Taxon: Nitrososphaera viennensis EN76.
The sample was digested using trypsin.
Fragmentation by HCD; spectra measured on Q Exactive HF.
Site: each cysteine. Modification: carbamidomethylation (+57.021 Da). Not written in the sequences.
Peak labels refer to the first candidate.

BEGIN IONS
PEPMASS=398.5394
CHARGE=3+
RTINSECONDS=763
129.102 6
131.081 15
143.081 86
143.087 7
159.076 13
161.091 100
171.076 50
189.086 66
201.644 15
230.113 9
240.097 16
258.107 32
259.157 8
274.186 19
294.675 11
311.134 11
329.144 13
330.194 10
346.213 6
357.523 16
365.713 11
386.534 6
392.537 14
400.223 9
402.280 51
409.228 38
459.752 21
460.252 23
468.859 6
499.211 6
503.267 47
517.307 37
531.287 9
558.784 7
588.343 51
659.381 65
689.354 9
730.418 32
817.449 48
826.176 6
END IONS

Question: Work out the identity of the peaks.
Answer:
* 402.280 = y3 +VRK
* 201.644 = y3++
* 517.307 = y4 +D
* 259.157 = y4++
* 588.343 = y5 +A
* 294.675 = y5++
* 659.381 = y6 +A
* 330.194 = y6++
* 730.418 = y7 +A
* 365.713 = y7++
* 817.449 = y8 +S
* 409.228 = y8++
* 459.752 = y9++ +T
* 503.267 = y10++ +S
* 189.086 = b2 +ST
* 129.102 = y1-H2O
* 400.223 = y8-H2O++
* 171.076 = b2-H2O
* 258.107 = b3-H2O
* 161.091 = a2
* 392.537 = p-H2O+++
* 131.081 = SA-CO internal
* 143.081 = AA internal
* 159.076 = SA internal
* 230.113 = SAA internal
* 329.144 = AAAD internal
* 460.252 = y9++ iso1

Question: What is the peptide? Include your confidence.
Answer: STSTSAAADVRK, confident, 99%